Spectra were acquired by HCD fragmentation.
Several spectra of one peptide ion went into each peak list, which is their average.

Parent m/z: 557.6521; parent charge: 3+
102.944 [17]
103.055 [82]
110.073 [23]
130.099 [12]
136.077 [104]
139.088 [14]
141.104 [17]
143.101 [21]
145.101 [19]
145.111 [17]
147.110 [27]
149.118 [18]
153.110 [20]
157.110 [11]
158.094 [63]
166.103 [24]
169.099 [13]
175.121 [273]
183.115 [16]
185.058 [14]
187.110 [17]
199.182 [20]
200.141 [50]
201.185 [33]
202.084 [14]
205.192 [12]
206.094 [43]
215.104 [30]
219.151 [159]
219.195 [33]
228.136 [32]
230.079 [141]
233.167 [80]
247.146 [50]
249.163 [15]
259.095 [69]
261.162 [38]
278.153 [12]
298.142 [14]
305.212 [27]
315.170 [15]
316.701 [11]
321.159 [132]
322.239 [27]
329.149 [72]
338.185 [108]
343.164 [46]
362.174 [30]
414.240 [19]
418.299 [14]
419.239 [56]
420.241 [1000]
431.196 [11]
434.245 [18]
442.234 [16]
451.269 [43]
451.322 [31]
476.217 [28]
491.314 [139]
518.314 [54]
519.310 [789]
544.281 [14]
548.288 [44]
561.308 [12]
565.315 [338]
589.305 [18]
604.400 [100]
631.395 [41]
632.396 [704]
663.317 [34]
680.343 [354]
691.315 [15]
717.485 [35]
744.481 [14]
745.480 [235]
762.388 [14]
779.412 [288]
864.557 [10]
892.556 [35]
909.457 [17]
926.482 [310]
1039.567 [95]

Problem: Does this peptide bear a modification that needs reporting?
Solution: Yes, report an iTRAQ 8-plex tag on the N-terminus.

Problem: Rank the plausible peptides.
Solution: [iTRAQ8plex]-DVLLFVDNIYR
Assignment confidence: 0.99

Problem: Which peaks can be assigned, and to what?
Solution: immonium Y at 136.08, y1-H2O at 157.11, y1-NH3 at 158.09, y1 at 175.12, VD-CO internal at 187.11, NI-CO internal at 200.14, DN-CO internal at 202.08, VD internal at 215.10, FV-CO internal at 219.15, NI internal at 228.14, DN internal at 230.08, LF-CO internal at 233.17, FV internal at 247.15, LF internal at 261.16, tag ion at 305.21, y2-NH3 at 321.16, VDN internal at 329.15, y2 at 338.19, DNI internal at 343.16, FVD internal at 362.17, b1 at 420.24, y3-NH3 at 434.25, VDNI internal at 442.23, y3 at 451.27, FVDN internal at 476.22, a2 at 491.31, b2 at 519.31, y4-NH3 at 548.29, y4 at 565.32, a3 at 604.40, b3 at 632.40, y5-NH3 at 663.32, y5 at 680.34, a4 at 717.49, b4 at 745.48, y6-NH3 at 762.39, y6 at 779.41, a5 at 864.56, b5 at 892.56, y7-NH3 at 909.46, y7 at 926.48, y8 at 1039.57

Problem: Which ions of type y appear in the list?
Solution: y1, y2, y3, y4, y5, y6, y7 and y8.

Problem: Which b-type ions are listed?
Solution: b1, b2, b3, b4 and b5.